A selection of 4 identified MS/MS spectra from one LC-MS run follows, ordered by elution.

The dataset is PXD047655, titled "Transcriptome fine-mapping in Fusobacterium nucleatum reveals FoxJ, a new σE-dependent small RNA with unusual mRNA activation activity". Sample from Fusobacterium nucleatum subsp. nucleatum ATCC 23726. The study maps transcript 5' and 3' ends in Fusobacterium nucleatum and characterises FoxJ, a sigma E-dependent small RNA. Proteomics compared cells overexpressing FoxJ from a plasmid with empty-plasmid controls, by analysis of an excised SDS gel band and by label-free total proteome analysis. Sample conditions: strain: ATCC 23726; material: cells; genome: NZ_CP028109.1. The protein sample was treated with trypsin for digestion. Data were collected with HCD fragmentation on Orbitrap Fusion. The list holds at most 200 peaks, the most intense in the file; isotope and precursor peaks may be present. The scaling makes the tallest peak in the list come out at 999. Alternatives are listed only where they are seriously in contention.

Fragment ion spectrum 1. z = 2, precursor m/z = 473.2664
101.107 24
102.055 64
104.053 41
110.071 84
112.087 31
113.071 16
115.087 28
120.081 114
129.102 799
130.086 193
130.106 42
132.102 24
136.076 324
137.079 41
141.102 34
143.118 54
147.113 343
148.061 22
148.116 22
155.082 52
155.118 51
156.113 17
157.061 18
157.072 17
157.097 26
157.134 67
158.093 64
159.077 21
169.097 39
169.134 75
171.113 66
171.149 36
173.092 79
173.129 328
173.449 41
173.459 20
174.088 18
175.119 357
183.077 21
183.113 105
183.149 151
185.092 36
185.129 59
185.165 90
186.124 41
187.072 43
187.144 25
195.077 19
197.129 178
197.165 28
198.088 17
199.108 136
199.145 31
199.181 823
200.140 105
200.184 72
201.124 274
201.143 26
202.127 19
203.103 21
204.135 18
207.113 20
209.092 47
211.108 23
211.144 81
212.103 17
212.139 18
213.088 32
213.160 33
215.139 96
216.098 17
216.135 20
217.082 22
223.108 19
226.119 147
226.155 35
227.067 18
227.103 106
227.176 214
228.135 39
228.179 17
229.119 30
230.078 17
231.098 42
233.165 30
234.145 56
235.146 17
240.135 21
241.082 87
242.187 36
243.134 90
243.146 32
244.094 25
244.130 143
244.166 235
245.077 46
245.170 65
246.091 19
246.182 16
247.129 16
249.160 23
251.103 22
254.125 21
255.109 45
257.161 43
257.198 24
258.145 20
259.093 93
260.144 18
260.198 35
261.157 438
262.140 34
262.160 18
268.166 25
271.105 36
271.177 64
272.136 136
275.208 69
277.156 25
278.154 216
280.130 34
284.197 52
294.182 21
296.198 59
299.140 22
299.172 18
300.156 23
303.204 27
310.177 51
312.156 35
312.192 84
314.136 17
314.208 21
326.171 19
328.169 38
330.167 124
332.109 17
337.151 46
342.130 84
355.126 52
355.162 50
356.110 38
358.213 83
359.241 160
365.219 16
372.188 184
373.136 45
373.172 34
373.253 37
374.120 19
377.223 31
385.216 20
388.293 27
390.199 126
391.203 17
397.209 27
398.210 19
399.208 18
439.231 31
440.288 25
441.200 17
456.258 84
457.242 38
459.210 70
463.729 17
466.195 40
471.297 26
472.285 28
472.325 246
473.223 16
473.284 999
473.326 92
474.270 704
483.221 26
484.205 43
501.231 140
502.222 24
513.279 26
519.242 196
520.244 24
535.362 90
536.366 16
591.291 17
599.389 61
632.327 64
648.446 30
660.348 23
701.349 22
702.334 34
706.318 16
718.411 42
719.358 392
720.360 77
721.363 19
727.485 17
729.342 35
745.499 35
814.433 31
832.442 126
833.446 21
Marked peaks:
y1 +K: 147.113
y2 +N: 261.157
y3 +E: 390.199
y4 +E: 519.242
y5 +I: 632.327
y6 +S: 719.358
y7 +L: 832.442
b2 +IL: 227.176
b3 +S: 314.208
y1-H2O: 129.102
y1-NH3: 130.086
y2-H2O: 243.146
y2-NH3: 244.130
y3-H2O: 372.188
y3-NH3: 373.172
y4-H2O: 501.231
y6-H2O: 701.349
y6-NH3: 702.334
y7-H2O: 814.433
b3-H2O: 296.198
a2: 199.181
internal-SIE-H2O: 312.156
internal-SIE: 330.167
internal-EEN-H2O: 355.126
internal-EEN: 373.136
internal-SIEE: 459.210
Imm-K: 101.107
Imm-E: 102.055
y1-H2O iso1: 130.106
y1 iso1: 148.116
a2 iso1: 200.184
b2 iso1: 228.179
y2 iso1: 262.160
y3 iso1: 391.203
y4 iso1: 520.244
y6 iso1: 720.360
y6 iso2: 721.363
y7 iso1: 833.446
Possible peptides:
#1 ILSIEENK [99%]
Precursor mass error: +0.4 ppm
From protein: Methyltransferase, YaeB family (virR, D5RDS0)
Protein's organism: Fusobacterium nucleatum

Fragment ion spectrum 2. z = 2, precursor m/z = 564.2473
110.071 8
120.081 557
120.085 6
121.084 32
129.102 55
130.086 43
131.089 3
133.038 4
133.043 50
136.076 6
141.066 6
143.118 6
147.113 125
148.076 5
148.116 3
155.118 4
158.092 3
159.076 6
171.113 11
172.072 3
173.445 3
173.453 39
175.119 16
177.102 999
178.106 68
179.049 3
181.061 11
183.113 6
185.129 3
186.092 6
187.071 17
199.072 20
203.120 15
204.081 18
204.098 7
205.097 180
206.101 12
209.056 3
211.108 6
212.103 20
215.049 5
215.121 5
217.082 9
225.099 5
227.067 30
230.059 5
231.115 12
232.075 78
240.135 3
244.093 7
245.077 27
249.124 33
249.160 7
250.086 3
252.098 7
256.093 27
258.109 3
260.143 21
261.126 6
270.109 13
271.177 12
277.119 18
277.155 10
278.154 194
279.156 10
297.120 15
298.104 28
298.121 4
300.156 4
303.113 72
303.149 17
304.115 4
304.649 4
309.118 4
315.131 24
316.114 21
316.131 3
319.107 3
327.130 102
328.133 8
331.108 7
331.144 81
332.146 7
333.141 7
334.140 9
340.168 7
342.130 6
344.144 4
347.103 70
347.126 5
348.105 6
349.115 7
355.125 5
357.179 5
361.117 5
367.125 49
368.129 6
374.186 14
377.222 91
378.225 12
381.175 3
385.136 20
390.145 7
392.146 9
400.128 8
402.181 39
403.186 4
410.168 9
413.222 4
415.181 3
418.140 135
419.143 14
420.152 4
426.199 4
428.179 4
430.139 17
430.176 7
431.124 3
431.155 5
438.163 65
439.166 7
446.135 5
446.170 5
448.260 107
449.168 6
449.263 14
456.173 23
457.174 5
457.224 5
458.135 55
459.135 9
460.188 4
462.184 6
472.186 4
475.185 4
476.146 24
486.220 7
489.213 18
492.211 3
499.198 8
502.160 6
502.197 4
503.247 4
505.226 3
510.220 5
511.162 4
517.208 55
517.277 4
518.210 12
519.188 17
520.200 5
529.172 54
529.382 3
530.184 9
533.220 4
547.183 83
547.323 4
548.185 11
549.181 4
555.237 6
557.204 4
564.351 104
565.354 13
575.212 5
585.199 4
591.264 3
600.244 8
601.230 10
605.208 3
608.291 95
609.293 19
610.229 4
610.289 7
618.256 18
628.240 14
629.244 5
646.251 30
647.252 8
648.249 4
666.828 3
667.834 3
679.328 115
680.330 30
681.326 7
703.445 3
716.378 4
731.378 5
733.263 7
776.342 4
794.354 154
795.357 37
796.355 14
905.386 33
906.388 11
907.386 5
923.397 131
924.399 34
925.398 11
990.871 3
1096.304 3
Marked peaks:
y1 +K: 147.113
y2 +M: 278.154
y3 +V: 377.222
y4 +A: 448.260
y5 +C[+57.0215]: 608.291
y5++: 304.649
y6 +A: 679.328
y6++: 340.168
y7 +D: 794.354
y8 +E: 923.397
b2 +GF: 205.097
b3 +E: 334.140
b4 +D: 449.168
b5 +A: 520.200
y1-H2O: 129.102
y1-NH3: 130.086
y2-H2O: 260.143
y2-NH3: 261.126
y5-NH3: 591.264
y7-H2O: 776.342
y8-H2O: 905.386
b4-H2O: 431.155
b5-H2O: 502.197
b7-H2O: 733.263
a2: 177.102
a5: 492.211
precursor-H2O++: 555.237
internal-AV-CO: 143.118
internal-DA-CO: 159.076
internal-AV: 171.113
internal-DA: 187.071
internal-VM-CO: 203.120
internal-AC[+57.0215]-CO: 204.081
internal-ED-CO: 217.082
internal-ED-H2O: 227.067
internal-VM: 231.115
internal-AC[+57.0215]: 232.075
internal-ED: 245.077
internal-FE-CO: 249.124
internal-FE: 277.119
internal-EDA-H2O: 298.104
internal-AC[+57.0215]A: 303.113
internal-EDA: 316.114
internal-C[+57.0215]AV: 331.144
internal-DAC[+57.0215]: 347.103
internal-FED: 392.146
internal-AC[+57.0215]AV: 402.181
internal-DAC[+57.0215]A: 418.140
internal-C[+57.0215]AVM: 462.184
internal-EDAC[+57.0215]: 476.146
Imm-F: 120.081
Imm-C(cam): 133.043
Imm-F iso1: 121.084
y1-NH3 iso1: 131.089
y1 iso1: 148.116
a2 iso1: 178.106
b2 iso1: 206.101
y2 iso1: 279.156
internal-AC[+57.0215]A iso1: 304.115
internal-C[+57.0215]AV iso1: 332.146
internal-DAC[+57.0215] iso1: 348.105
y3 iso1: 378.225
internal-AC[+57.0215]AV iso1: 403.186
internal-DAC[+57.0215]A iso1: 419.143
y4 iso1: 449.263
y5 iso1: 609.293
y6 iso1: 680.330
y7 iso1: 795.357
y7 iso2: 796.355
y8-H2O iso1: 906.388
y8-H2O iso2: 907.386
y8 iso1: 924.399
y8 iso2: 925.398
Possible peptides:
#1 GFEDAC[+57.0215]AVMK [99%]
Precursor mass error: +1.2 ppm
From protein: L-lactate dehydrogenase (ldh, Q8RED8)
Protein's organism: Fusobacterium nucleatum

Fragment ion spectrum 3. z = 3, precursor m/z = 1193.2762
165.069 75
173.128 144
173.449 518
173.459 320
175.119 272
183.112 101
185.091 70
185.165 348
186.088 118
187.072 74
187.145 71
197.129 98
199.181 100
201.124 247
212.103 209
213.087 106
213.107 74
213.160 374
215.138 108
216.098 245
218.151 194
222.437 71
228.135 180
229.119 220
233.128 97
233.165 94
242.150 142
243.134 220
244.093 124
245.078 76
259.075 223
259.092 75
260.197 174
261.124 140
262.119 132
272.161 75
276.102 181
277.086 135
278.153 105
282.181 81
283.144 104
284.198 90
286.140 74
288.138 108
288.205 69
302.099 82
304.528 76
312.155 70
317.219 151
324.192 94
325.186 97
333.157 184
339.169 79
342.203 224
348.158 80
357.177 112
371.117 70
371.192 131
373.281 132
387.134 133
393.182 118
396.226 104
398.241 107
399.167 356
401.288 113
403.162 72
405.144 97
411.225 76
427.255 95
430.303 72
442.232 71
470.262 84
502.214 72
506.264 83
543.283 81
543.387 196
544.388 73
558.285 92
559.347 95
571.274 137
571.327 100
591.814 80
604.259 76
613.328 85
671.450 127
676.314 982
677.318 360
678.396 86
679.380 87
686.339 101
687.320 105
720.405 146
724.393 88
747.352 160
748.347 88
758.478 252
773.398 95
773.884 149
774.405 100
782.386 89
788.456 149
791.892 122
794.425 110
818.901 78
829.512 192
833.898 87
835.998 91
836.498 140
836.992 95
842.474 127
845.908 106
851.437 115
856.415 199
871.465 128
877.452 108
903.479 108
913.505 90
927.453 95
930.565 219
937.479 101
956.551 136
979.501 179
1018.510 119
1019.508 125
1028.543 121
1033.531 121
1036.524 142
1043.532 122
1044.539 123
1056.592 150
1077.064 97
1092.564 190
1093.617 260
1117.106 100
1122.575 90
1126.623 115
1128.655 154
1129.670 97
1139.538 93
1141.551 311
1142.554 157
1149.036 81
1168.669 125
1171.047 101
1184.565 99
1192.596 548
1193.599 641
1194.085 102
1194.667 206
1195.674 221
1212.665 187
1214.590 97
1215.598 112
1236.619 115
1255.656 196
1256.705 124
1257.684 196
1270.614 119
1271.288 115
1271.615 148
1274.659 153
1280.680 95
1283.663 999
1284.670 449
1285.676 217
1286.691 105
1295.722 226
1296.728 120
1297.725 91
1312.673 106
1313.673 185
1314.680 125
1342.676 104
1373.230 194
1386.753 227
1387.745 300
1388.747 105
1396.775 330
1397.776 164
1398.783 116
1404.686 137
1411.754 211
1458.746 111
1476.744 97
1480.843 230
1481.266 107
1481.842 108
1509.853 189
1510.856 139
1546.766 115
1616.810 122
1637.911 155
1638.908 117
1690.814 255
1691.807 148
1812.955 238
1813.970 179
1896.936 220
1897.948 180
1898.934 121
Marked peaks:
y2 +LK: 260.197
y3 +L: 373.281
y3++: 187.145
y5 +GL: 543.387
y6 +Q: 671.450
y7 +S: 758.478
y8 +A: 829.512
y9 +T: 930.565
y10 +Y: 1093.617
y12 +TT: 1295.722
y13 +T: 1396.775
y14 +L: 1509.853
y16 +GA: 1637.911
y26++: 1280.680
y29++ +GGA: 1373.230
y31++ +SE: 1481.266
b2 +LV: 213.160
b3 +E: 342.203
b3-H2O: 324.192
a2: 185.165
y5 iso1: 544.388
y12 iso1: 1296.728
y12 iso2: 1297.725
y13 iso1: 1397.776
y13 iso2: 1398.783
y14 iso1: 1510.856
y16 iso1: 1638.908
Possible peptides:
#1 LVEM[+15.9949]QSEGGAAGTVHGSLEAGALTTTYTASQGLLLK [90%]
Precursor mass error: +2.4 ppm
From protein: Pyruvate synthase (nifJ, D5RDA3)
Protein's organism: Fusobacterium nucleatum

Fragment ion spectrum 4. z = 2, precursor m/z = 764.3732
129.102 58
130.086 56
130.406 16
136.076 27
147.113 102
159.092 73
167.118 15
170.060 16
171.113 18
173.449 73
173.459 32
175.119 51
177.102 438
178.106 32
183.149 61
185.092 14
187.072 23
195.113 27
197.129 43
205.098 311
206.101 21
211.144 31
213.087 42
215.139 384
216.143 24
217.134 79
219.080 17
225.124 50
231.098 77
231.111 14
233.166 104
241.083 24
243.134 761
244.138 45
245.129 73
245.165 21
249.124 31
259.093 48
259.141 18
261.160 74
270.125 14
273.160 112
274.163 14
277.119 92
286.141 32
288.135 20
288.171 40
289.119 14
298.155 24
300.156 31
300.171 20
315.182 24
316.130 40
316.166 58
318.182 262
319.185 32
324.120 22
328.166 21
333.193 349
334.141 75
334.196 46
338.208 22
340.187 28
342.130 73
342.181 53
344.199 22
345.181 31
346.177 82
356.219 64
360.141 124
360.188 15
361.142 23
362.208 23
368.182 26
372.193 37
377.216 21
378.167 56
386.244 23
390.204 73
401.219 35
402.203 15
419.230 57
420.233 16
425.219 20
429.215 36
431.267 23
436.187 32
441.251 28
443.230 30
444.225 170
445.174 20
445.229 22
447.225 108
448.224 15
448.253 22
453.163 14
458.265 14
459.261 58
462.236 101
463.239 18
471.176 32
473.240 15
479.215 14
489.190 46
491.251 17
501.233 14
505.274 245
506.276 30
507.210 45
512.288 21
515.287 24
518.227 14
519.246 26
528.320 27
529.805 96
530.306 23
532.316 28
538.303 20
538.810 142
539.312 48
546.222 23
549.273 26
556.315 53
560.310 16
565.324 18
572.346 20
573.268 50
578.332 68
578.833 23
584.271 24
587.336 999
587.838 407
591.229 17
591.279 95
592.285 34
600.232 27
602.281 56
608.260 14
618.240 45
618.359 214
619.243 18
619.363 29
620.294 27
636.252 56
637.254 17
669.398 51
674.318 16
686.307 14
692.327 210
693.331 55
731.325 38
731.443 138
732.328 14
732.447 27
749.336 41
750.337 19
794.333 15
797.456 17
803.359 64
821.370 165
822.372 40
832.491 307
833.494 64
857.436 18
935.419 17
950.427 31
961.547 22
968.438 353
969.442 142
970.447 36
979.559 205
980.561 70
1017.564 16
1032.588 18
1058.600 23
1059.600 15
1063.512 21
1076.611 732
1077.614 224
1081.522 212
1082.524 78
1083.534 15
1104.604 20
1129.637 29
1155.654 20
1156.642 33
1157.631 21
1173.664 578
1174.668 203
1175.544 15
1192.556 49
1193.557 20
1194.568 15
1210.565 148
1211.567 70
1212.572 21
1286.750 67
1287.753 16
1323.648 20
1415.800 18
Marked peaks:
y1 +K: 147.113
y2 +W: 333.193
y3 +E: 462.236
y4 +E: 591.279
y5 +T: 692.327
y6 +E: 821.370
y7 +F: 968.438
y8 +L: 1081.522
y9 +E: 1210.565
y10 +I: 1323.648
b2 +GF: 205.098
b3 +I: 318.182
b4 +E: 447.225
b5 +L: 560.310
y1-H2O: 129.102
y1-NH3: 130.086
y2-H2O: 315.182
y2-NH3: 316.166
y3-H2O: 444.225
y4-H2O: 573.268
y5-H2O: 674.318
y6-H2O: 803.359
y7-H2O: 950.427
y8-H2O: 1063.512
y9-H2O: 1192.556
b3-H2O: 300.171
b4-H2O: 429.215
a2: 177.102
a4: 419.230
a5: 532.316
internal-IEL-H2O: 338.208
internal-ETE-H2O: 342.130
internal-IEL: 356.219
internal-ETE: 360.141
internal-FIE-H2O: 372.193
internal-FET: 378.167
internal-FIE: 390.204
internal-EEW: 445.174
internal-LFET: 491.251
internal-FETE: 507.210
internal-ELFE: 519.246
internal-TEEW: 546.222
Imm-W: 159.092
a2 iso1: 178.106
b2 iso1: 206.101
b3 iso1: 319.185
y2 iso1: 334.196
internal-ETE iso1: 361.142
a4 iso1: 420.233
y3-H2O iso1: 445.229
b4 iso1: 448.224
y3 iso1: 463.239
y4 iso1: 592.285
y5 iso1: 693.331
y6 iso1: 822.372
y7 iso1: 969.442
y7 iso2: 970.447
y8 iso1: 1082.524
y8 iso2: 1083.534
y9-H2O iso1: 1193.557
y9-H2O iso2: 1194.568
y9 iso1: 1211.567
y9 iso2: 1212.572
Possible peptides:
#1 GFIELFETEEWK [99%]
Precursor mass error: +1.7 ppm
From protein: M18 family aminopeptidase (HMPREF0397_1392, D5RDV7)
Protein's organism: Fusobacterium nucleatum